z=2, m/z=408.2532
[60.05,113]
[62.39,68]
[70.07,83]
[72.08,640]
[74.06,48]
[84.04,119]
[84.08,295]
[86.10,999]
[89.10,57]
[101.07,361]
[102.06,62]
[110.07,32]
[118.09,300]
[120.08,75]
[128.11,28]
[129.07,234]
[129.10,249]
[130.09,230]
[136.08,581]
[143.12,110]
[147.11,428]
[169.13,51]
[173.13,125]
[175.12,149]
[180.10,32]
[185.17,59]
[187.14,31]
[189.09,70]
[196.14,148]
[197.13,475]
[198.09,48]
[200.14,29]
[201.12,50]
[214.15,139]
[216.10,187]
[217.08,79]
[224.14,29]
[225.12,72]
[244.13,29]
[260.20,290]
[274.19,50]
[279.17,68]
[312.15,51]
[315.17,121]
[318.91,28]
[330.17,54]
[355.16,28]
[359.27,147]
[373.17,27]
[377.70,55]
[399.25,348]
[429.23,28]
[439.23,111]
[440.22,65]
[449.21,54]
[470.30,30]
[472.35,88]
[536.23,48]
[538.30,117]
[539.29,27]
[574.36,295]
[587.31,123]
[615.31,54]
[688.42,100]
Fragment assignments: y1 at 147.11, y2 at 260.20, y3 at 359.27, y5 at 574.36, y1-H2O at 129.10, y1-NH3 at 130.09, y4-NH3 at 470.30, y5-NH3^2+ at 279.17, b2-H2O at 224.14, b2-NH3 at 225.12, b3-NH3 at 312.15, b4-H2O at 439.23, b4-NH3 at 440.22, b5-H2O at 538.30, b5-NH3 at 539.29, a1 at 101.07, a2 at 214.15, precursor-H2O^2+ at 399.25, IS-CO internal at 173.13, SQ-H2O internal at 198.09, IS internal at 201.12, SQ internal at 216.10, SQV internal at 315.17, imm(S) at 60.05, imm(V) at 72.08, imm(Q-NH3) at 84.04, imm(K-NH3) at 84.08, imm(L/I) at 86.10
Proposed sequence: QISQVLK
Chance of being right: 0.95
Mods: none | Molecular formula: C36H66N10O11 | Monoisotopic mass: 814.4913 Da | Error: +0.7 ppm | Intensity explained: 62% | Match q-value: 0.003 | Species: Mus musculus | Observed mass: 814.492 Da | Stretches of unproven order: Q1-I2, S3-Q4

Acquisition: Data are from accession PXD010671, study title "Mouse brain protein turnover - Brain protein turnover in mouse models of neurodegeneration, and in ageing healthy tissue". The sample material stems from Mus musculus. Conditions of this sample: medium: heavy lysine (13C6-lysine) diet. For digestion, trypsin was used. Acquired on Q Exactive with HCD.